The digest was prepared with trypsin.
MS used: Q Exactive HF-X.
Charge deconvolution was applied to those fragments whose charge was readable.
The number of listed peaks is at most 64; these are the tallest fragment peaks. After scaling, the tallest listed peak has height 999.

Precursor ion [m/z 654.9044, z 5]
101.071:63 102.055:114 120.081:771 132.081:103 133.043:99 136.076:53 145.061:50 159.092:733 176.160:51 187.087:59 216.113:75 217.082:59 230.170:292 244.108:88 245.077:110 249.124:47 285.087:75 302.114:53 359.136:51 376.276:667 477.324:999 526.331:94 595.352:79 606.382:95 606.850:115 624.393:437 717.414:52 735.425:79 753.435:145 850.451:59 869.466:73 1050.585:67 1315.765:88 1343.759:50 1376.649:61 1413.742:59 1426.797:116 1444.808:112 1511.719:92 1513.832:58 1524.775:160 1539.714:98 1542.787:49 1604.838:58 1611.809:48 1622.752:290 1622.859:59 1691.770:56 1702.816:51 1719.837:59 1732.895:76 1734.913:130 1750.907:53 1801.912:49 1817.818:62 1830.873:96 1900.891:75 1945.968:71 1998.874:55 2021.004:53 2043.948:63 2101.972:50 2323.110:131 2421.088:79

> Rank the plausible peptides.
[TMT6plex]-RAS[Phospho]S[Phospho]K[TMT6plex]GGGGYTC[Carbamidomethyl]QSGSGWDEFTK[TMT6plex]
How sure: probable, 85%

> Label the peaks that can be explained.
101.071 → immonium Q
102.055 → immonium E
120.081 → immonium F
133.043 → immonium C(cam)
136.076 → immonium Y
145.061 → int(SG)
159.092 → immonium W
216.113 → int(GW-CO)
217.082 → int(DE-CO)
230.170 → tag ion
244.108 → int(GW)
245.077 → int(DE)
249.124 → int(FT)
302.114 → int(WD)
359.136 → int(GWD)
376.276 → y1
477.324 → y2
526.331 → b3-H3PO4
606.382 → y3-H2O
624.393 → y3
735.425 → y4-H2O
753.435 → y4
850.451 → y5-H2O
1050.585 → b5-H3PO4
1376.649 → b9
1511.719 → a10
1539.714 → b10
1542.787 → b11-H3PO4
1622.752 → b11-H2O
1702.816 → b12-H3PO4
1830.873 → b13-H3PO4
1998.874 → b14-NH3